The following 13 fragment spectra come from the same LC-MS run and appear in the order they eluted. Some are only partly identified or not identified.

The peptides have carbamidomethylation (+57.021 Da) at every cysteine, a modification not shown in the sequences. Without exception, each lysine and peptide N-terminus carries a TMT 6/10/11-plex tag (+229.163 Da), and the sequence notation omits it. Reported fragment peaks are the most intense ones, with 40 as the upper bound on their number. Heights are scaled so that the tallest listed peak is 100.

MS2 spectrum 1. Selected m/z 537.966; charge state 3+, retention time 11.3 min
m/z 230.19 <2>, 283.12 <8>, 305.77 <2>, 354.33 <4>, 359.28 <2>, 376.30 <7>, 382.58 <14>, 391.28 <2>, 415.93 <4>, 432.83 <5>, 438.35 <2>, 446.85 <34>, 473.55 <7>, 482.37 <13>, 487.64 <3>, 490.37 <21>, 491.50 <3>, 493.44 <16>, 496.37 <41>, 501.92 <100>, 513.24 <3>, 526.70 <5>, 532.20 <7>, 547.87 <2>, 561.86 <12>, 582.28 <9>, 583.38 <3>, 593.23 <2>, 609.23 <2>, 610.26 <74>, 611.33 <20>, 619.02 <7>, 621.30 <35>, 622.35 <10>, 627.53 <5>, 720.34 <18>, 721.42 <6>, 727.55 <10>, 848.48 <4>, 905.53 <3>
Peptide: ENHPGQVMNK (prob. 99%)
Mods: only the fixed ones | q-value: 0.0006 | Stretches of unproven order: N2-H3
Explained peaks: b3²⁺ (305.77) | b4²⁺ (354.33) | y1 (376.30) | b5²⁺ (382.58) | b6²⁺ (446.85) | y2 (490.37) | y2 iso1 (491.50) | y7-NH3²⁺ (493.44) | b7²⁺ (496.37) | y7²⁺ (501.92) | b8²⁺ (561.86) | a3 (582.28) | b3-NH3 (593.23) | b3 (610.26) | b3 iso1 (611.33) | y3 (621.30) | y3 iso1 (622.35) | y9²⁺ (627.53) | y4 (720.34) | y4 iso1 (721.42) | y5 (848.48) | y6 (905.53)

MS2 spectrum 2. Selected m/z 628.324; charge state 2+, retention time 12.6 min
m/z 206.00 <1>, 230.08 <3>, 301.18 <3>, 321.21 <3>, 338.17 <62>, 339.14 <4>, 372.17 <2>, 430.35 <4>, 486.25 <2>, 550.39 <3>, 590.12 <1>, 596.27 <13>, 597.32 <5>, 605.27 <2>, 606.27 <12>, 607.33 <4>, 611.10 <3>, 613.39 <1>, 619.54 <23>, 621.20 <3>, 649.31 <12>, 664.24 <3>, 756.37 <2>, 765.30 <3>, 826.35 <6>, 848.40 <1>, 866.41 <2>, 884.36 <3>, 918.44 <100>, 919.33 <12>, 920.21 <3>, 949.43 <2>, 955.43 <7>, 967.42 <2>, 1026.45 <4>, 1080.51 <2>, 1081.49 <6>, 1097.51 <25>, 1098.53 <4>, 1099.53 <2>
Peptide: AESFTTTNR (prob. 90%)
Mods: only the fixed ones | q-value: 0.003 | Stretches of unproven order: S3-F4
Explained peaks: b1 (301.18) | y3-H2O (372.17) | b2 (430.35) | p-H2O²⁺ (619.54) | b4 (664.24) | b5 (765.30) | y7 (826.35) | b6-H2O (848.40) | b6 (866.41) | b7-H2O (949.43) | y8 (955.43) | b7 (967.42) | b8 (1081.49)

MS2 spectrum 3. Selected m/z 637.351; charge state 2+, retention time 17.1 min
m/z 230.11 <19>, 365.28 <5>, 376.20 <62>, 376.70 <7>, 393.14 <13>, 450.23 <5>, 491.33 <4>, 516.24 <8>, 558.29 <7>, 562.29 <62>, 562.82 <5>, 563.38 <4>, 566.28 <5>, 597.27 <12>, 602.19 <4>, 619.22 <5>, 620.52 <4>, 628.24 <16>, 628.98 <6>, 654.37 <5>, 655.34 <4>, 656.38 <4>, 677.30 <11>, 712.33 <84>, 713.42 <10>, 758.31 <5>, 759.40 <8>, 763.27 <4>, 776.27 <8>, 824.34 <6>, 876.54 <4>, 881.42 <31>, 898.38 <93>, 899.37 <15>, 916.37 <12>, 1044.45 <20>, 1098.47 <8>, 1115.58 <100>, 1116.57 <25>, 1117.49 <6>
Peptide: YGFDADK (prob. 99%)
Mods: only the fixed ones | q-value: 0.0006 | Stretches of unproven order: none
Explained peaks: a1 (365.28) | y1 (376.20) | b1 (393.14) | b2 (450.23) | y2 (491.33) | y3 (562.29) | b3 (597.27) | p-H2O²⁺ (628.24) | y4 (677.30) | b4 (712.33) | b4 iso1 (713.42) | y5 (824.34) | y6 (881.42) | b6 (898.38) | b6 iso1 (899.37)

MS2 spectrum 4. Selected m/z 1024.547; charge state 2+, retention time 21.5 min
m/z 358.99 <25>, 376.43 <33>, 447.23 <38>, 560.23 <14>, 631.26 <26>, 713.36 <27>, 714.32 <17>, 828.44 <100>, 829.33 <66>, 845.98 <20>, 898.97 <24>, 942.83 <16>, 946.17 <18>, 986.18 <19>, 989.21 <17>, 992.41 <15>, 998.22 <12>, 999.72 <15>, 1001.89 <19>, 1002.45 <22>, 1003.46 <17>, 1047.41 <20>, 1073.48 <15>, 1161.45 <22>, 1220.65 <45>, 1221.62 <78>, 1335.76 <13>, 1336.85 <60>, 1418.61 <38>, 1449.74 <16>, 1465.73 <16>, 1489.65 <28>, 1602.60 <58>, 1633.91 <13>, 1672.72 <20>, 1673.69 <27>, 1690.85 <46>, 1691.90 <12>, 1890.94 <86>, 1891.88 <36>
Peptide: EGPAEDFANQEAIAK (prob. 99%)
Mods: only the fixed ones | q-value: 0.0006 | Stretches of unproven order: G2-E5, N9-E11
Explained peaks: b1 (358.99) | y1 (376.43) | y2 (447.23) | y3 (560.23) | y4 (631.26) | b5 (713.36) | b6 (828.44) | b6 iso1 (829.33) | y7 (1002.45) | y7 iso1 (1003.46) | y8 (1073.48) | y9 (1220.65) | y10 (1335.76) | b14 (1672.72)

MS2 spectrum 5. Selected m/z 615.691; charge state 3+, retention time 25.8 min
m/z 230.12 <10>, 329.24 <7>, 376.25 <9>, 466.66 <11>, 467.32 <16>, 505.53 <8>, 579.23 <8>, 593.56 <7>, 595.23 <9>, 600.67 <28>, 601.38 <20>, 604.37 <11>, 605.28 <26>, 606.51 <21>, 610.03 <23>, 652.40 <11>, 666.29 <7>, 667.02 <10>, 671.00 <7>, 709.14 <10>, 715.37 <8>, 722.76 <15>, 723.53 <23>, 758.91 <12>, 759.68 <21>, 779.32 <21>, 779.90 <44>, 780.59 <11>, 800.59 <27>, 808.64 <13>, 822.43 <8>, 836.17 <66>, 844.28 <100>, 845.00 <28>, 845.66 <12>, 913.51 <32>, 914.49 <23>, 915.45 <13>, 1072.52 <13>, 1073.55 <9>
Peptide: VFEGNRPTNSILLR (prob. 99%)
Mods: only the fixed ones | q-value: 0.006 | Stretches of unproven order: F2-E3, G4-R6, P7-T8
Explained peaks: b1 (329.24) | b6²⁺ (466.66) | y5 (601.38) | b3 (605.28) | p-H2O³⁺ (610.03) | b10²⁺ (666.29) | y6 (715.37) | b11²⁺ (722.76) | y13²⁺ (758.91) | b12²⁺ (779.90) | b13²⁺ (836.17) | y8 (913.51)

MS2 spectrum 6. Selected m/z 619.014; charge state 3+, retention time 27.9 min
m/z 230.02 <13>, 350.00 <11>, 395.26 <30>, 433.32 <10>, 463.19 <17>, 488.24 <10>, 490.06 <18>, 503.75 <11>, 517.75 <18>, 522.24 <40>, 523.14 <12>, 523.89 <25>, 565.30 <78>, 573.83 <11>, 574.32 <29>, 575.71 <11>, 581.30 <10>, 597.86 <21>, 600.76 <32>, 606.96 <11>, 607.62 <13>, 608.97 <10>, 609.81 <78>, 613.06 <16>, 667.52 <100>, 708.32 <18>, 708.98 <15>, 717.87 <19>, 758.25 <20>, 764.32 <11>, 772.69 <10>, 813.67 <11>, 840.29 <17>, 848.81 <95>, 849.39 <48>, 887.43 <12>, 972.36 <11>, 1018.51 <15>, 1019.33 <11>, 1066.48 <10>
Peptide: KSDNMIADTVFR (prob. 99%)
Mods: only the fixed ones | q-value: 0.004 | Stretches of unproven order: K1-D3, N4-M5, V10-R12
Explained peaks: b3²⁺ (395.26) | b5²⁺ (517.75) | y4 (522.24) | y4 iso1 (523.14) | b6-H2O²⁺ (565.30) | b6²⁺ (574.32) | b7-H2O²⁺ (600.76) | b7²⁺ (609.81) | p-H2O³⁺ (613.06) | b8²⁺ (667.52) | y6 (708.32) | b9-H2O²⁺ (708.98) | b9²⁺ (717.87) | y9 (1066.48)

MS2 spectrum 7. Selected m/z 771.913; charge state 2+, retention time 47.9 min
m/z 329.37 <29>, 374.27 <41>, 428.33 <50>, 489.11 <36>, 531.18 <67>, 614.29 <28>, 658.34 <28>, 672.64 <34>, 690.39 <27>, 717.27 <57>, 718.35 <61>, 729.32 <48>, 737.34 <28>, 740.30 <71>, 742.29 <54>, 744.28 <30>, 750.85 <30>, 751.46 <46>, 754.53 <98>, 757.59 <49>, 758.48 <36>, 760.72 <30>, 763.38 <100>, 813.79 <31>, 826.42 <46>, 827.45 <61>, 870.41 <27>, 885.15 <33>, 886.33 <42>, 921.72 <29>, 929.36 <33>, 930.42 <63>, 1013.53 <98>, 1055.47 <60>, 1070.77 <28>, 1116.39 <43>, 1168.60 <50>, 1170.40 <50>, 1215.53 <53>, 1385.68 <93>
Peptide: VVWPDLDDAQR (prob. 99%)
Mods: only the fixed ones | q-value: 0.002 | Stretches of unproven order: P4-D5, L6-D7, A9-R11
Explained peaks: b1 (329.37) | y3 (374.27) | b2 (428.33) | y4 (489.11) | b3 (614.29) | y6 (717.27) | b5 (826.42) | b6-H2O (921.72) | y8 (929.36)

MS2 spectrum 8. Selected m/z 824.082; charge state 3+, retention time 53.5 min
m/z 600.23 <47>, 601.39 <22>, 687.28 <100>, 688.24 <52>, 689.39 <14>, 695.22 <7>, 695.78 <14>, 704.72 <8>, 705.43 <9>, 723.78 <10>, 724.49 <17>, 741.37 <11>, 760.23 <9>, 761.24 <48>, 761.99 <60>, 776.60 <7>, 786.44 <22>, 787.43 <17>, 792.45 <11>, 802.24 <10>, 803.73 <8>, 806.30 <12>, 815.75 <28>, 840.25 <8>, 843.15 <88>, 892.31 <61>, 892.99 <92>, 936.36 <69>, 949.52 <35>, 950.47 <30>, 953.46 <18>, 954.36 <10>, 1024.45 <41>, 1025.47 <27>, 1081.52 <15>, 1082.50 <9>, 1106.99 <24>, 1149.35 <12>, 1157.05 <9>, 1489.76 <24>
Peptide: SADSSYLAGPDDIYVSPSQIR (prob. 90%)
Mods: only the fixed ones | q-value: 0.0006 | Stretches of unproven order: S1-Y6, P10-D12, P17-R21
Explained peaks: y5 (600.23) | y5 iso1 (601.39) | y6 (687.28) | y6 iso1 (688.24) | y12²⁺ (695.22) | b12²⁺ (704.72) | y13²⁺ (723.78) | b13²⁺ (761.24) | y7 (786.44) | y15²⁺ (815.75) | b6 (840.25) | b14²⁺ (843.15) | b15²⁺ (892.31) | b16²⁺ (936.36) | y8 (949.52) | b7 (953.46) | b7 iso1 (954.36) | b8 (1024.45) | b8 iso1 (1025.47) | b9 (1081.52) | b9 iso1 (1082.50)

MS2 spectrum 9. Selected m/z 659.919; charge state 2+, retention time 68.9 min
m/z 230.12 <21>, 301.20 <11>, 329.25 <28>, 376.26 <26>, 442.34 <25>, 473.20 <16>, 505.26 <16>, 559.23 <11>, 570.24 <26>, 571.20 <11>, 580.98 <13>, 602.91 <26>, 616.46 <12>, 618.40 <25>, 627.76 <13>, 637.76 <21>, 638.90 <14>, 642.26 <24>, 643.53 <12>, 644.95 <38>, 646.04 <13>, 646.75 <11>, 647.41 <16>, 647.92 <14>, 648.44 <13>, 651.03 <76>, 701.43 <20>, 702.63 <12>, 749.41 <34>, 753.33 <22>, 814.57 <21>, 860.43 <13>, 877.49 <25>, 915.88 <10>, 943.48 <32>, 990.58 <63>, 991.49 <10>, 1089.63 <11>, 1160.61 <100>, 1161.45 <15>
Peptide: VLQMLEK (prob. 99%)
Mods: only the fixed ones | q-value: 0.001 | Stretches of unproven order: none
Explained peaks: a1 (301.20) | b1 (329.25) | y1 (376.26) | b2 (442.34) | y2 (505.26) | b3 (570.24) | b3 iso1 (571.20) | y3 (618.40) | p-H2O²⁺ (651.03) | b4 (701.43) | b4 iso1 (702.63) | y4 (749.41) | b5 (814.57) | y5-NH3 (860.43) | y5 (877.49) | b6 (943.48) | y6 (990.58) | y6 iso1 (991.49)

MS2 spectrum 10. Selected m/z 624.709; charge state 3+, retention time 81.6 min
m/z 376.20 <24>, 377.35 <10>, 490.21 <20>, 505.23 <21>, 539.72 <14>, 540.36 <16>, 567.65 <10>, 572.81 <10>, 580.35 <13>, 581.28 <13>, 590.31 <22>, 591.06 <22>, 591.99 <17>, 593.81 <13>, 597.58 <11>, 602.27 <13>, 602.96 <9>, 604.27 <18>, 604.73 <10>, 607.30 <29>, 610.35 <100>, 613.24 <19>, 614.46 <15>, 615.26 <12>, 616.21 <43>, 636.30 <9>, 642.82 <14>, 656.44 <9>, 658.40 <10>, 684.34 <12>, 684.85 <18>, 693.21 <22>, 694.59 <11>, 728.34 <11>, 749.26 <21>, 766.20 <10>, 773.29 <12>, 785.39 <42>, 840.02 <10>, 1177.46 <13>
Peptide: ANLQPVLITGMEK (prob. 90%)
Mods: only the fixed ones | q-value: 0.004 | Stretches of unproven order: A1-Q4, P5-I8
Explained peaks: y1 (376.20) | y2 (505.23) | b8²⁺ (539.72) | b9²⁺ (590.31) | b10-H2O²⁺ (610.35) | y3 (636.30) | b4 (656.44) | b11²⁺ (684.85) | y4 (693.21) | b12²⁺ (749.26)

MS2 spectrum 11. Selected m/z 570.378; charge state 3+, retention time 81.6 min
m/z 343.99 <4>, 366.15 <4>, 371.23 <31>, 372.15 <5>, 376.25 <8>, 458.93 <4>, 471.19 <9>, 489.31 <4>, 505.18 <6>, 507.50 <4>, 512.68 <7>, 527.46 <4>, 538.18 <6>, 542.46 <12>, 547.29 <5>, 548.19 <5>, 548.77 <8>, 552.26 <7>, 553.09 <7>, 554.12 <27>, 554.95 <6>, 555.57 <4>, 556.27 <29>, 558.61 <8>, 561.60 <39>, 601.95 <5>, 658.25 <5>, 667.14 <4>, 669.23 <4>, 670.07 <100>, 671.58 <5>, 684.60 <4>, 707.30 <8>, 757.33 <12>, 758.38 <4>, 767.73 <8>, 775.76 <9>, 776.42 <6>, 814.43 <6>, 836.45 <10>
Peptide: VKLPLTLDPVR (prob. 75%); else something else (prob. 25%)
Explained peaks: y3 (371.23) | y3 iso1 (372.15) | b6²⁺ (556.27) | b8²⁺ (670.07)

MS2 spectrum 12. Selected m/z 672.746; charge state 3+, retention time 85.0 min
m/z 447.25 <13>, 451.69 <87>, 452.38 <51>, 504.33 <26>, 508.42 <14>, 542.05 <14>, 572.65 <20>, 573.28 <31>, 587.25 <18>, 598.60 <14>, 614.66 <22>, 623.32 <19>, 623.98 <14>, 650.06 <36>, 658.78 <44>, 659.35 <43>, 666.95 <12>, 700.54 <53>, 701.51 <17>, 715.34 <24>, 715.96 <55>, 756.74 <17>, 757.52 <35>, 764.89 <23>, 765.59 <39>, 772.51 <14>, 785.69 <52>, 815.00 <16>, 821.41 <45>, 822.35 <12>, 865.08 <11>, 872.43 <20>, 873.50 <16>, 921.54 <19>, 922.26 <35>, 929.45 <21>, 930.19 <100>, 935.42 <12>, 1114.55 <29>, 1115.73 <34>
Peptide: KLSDLETAIVVVDR (prob. 99%)
Mods: only the fixed ones | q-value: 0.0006 | Stretches of unproven order: K1-D4, A8-I9, V12-D13
Explained peaks: b4²⁺ (451.69) | b5²⁺ (508.42) | b6²⁺ (573.28) | y5 (587.25) | b7²⁺ (623.32) | b8-H2O²⁺ or y12-H2O²⁺ (650.06) | y12²⁺ or b8²⁺ (658.78) | p-H2O³⁺ (666.95) | y6 or b2 (700.54) | y13²⁺ or b9²⁺ (715.34) | b10²⁺ (764.89) | b11²⁺ (815.00) | y8 (872.43) | b13²⁺ (921.54) | y10 (1114.55)

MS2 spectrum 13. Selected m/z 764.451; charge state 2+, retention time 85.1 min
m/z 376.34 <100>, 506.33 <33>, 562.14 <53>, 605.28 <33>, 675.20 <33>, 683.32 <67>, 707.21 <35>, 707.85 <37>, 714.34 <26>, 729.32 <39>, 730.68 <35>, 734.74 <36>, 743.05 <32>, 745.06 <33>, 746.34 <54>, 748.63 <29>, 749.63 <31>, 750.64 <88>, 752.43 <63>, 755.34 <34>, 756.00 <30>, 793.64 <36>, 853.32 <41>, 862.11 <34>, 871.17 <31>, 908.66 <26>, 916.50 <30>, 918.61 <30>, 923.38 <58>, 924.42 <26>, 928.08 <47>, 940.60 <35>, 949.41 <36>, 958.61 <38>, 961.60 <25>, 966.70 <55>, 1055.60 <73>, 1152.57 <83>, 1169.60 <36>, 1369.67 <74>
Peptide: EFVFTIADK (prob. 99%)
Mods: only the fixed ones | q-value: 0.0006 | Stretches of unproven order: A7-D8
Explained peaks: y1 (376.34) | b2 (506.33) | y3 (562.14) | b3 (605.28) | y4 (675.20) | b4 (752.43) | p-H2O²⁺ (755.34) | b5 (853.32) | y6 (923.38) | y6 iso1 (924.42) | b8 (1152.57) | y8 (1169.60)

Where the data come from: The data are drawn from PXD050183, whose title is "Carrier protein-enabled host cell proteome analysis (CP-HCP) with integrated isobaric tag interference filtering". Organism of origin: Escherichia coli. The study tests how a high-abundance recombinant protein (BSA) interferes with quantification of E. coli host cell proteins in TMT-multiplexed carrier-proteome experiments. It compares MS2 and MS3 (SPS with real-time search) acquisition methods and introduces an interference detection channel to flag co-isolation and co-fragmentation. Sample conditions: strain: DH5-alpha; material: cell lysate digest; medium: LB broth. Protease used: trypsin. The measurements used Orbitrap Fusion as the mass spectrometer and CID for fragmentation. Fragment tolerance: 0.5 m/z.